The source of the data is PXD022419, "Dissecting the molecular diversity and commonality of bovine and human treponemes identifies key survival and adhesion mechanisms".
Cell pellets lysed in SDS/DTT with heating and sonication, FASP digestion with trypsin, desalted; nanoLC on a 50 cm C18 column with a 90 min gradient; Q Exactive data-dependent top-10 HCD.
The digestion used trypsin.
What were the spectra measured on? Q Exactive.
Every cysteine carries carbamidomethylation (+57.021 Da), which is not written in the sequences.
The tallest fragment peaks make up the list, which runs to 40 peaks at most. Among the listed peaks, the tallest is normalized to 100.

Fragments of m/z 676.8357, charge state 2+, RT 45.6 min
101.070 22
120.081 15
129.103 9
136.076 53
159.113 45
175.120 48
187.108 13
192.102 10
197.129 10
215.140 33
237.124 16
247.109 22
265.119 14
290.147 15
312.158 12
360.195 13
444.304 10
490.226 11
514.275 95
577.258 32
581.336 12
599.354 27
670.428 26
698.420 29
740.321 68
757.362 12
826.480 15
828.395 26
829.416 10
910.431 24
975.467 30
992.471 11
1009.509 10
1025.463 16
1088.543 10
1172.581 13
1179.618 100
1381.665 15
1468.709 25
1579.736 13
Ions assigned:
175.120 y1 +R
514.275 y5
757.362 y7 +QD
828.395 y8 +A
975.467 y9 +F
1088.543 y10 +I
265.119 b2 +YT
1172.581 y11-17
247.109 b2-18
360.195 b3-18
237.124 a2
197.129 int TI-18
215.140 int TI
101.070 immonium Q
120.081 immonium F
136.076 immonium Y
Match: YTIFAQDPAGNR 99%
PTMs: none | Elemental formula: C60H89N17O19 | Monoisotopic mass: 1351.6521 Da | Precursor mass error: +3.5 ppm | Matched intensity: 44% | Bonds covered: 6 of 11 | Protein: OmpA-like domain-containing protein (HMPREF9195_00885, A0AA87NSX2) | Protein positions: 984-995 | Order taken from the database: Y1-T2, Q6-D7, P8-N11